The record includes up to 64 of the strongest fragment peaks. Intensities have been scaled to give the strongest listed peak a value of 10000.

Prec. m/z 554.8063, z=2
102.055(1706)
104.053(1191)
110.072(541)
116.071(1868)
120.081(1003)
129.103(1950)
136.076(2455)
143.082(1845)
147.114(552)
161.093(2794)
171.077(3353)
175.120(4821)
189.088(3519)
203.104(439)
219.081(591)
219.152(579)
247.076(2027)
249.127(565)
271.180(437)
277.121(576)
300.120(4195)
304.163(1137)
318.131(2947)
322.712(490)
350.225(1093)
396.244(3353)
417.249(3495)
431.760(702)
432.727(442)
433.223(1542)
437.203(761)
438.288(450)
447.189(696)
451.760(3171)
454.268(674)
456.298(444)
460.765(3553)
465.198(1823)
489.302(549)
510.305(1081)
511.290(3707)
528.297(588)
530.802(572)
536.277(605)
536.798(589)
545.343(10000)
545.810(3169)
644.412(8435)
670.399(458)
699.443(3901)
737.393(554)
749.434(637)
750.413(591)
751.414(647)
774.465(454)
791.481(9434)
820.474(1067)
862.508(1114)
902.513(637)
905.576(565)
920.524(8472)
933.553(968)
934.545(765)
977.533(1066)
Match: STEFVKLER, 0.99
PTMs: none
Formula: C49H81N13O16
Monoisotopic mass: 1107.5924 Da
Mass error: +5.1 ppm
Bonds covered: 8 of 8
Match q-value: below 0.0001
Organism: Methanococcus maripaludis
Measured neutral mass: 1107.598 Da
Interpreted peaks:
- 175.120: y1
- 304.163: y2
- 417.249: y3
- 545.343: y4
- 644.412: y5
- 322.712: y5(2+)
- 791.481: y6
- 396.244: y6(2+)
- 920.524: y7
- 460.765: y7(2+)
- 511.290: y8(2+)
- 189.088: b2
- 318.131: b3
- 465.198: b4
- 902.513: y7-18
- 451.760: y7-18(2+)
- 171.077: b2-18
- 300.120: b3-18
- 447.189: b4-18
- 161.093: a2
- 437.203: a4
- 249.127: EF-28 internal
- 277.121: EF internal
- 102.055: imm(E)
- 120.081: imm(F)
Likely interfering peptide: APLRDPVALR (2+, m/z 554.34): b4 438.288, b7 749.434, b8 820.474, b9 933.553

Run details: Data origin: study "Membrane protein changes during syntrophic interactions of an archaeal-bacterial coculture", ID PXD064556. The study covers Nitratidesulfovibrio vulgaris str. Hildenborough and Methanococcus maripaludis S2. Sample conditions: material: whole cells; medium: CCMA medium, anaerobic, 37 °C; time: stationary phase. Proteins were cut into peptides with trypsin. Measured on Orbitrap Exploris 480 (HCD).